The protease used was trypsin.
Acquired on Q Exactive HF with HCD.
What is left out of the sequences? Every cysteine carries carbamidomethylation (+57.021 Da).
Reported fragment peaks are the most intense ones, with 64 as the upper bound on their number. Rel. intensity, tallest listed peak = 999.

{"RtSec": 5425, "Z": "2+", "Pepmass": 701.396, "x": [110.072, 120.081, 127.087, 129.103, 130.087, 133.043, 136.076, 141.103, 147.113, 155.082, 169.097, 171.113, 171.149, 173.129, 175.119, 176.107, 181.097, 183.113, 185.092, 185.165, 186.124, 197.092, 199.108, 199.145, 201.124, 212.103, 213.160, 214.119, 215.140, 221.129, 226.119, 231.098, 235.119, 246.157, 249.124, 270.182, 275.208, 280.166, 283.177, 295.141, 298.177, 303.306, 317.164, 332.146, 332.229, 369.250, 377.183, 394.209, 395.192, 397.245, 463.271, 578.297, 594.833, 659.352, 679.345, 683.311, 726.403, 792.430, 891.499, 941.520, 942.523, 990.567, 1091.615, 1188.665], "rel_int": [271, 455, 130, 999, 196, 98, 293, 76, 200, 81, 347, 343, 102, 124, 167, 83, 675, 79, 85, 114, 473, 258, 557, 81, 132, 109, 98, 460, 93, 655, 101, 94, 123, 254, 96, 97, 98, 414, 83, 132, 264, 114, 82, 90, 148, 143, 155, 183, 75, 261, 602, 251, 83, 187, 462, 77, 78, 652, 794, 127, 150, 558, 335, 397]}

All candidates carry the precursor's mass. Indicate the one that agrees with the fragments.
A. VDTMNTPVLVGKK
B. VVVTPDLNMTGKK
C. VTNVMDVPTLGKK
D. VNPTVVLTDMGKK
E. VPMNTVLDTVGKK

Chosen: D (VNPTVVLTDMGKK).

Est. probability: 99%
Annotated peaks:
129.103 y1-H2O
891.499 y8
181.097 internal PT-H2O
792.430 y7
463.271 y4
990.567 y9
199.108 internal PT
186.124 a2
679.345 y6
214.119 b2
280.166 internal PTV-H2O
1188.665 y11
171.113 internal PT-CO
1091.615 y10
298.177 internal PTV
397.245 internal PTVV
197.092 b2-NH3
578.297 y5
147.113 y1
130.087 y1-NH3
394.209 b4-H2O
332.229 y3
201.124 internal TV
173.129 internal TV-CO
185.165 internal VL-CO
212.103 internal NP
171.149 internal VV-CO
275.208 y2
213.160 internal VL
215.140 internal LT
594.833 y11^2+
283.177 a3
317.164 internal MGK
199.145 internal VV
183.113 internal TV-H2O
395.192 b4-NH3